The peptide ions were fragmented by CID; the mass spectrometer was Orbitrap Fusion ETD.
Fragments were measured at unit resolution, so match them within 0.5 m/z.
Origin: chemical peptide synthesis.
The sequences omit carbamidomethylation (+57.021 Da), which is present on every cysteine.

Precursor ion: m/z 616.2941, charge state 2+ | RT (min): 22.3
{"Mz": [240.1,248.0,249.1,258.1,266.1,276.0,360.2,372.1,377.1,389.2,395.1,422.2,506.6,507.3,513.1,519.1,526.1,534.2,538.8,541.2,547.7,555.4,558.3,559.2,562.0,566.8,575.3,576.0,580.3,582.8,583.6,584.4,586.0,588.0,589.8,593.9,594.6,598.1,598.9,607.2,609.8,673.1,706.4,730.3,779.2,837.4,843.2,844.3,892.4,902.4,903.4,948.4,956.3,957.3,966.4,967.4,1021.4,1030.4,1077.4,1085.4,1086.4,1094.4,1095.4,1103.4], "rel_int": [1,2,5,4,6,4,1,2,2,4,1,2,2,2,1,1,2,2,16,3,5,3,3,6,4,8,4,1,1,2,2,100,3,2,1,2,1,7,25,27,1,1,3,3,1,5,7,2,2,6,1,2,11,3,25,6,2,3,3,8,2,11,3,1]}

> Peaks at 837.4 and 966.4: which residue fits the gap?
They sit 129.0 apart, and that matches glutamate (E) (residue mass 129.0).

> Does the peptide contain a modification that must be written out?
Yes, it has oxidation on M5.

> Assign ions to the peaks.
276.0 = y2 +EK, 389.2 = y3 +I, 559.2 = y5 +GL, 706.4 = y6 +M(ox), 837.4 = y7 +M, 966.4 = y8 +E, 1094.4 = y9 +Q, 547.7 = y9^2+, 266.1 = b2 +HQ, 673.1 = b5 +EMM(ox), 730.3 = b6 +G, 843.2 = b7 +L, 956.3 = b8 +I, 1085.4 = b9 +E, 258.1 = y2-H2O, 541.2 = y5-H2O, 948.4 = y8-H2O, 1077.4 = y9-NH3, 538.8 = y9-H2O^2+, 248.0 = b2-H2O, 249.1 = b2-NH3, 377.1 = b3-H2O, 607.2 = p-H2O^2+, 844.3 = b7 isotope, 957.3 = b8 isotope, 967.4 = y8 isotope, 1086.4 = b9 isotope, 1095.4 = y9 isotope

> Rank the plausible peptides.
HQEMM(ox)GLIEK - 98%

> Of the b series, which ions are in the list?
b2, b5, b6, b7, b8 and b9.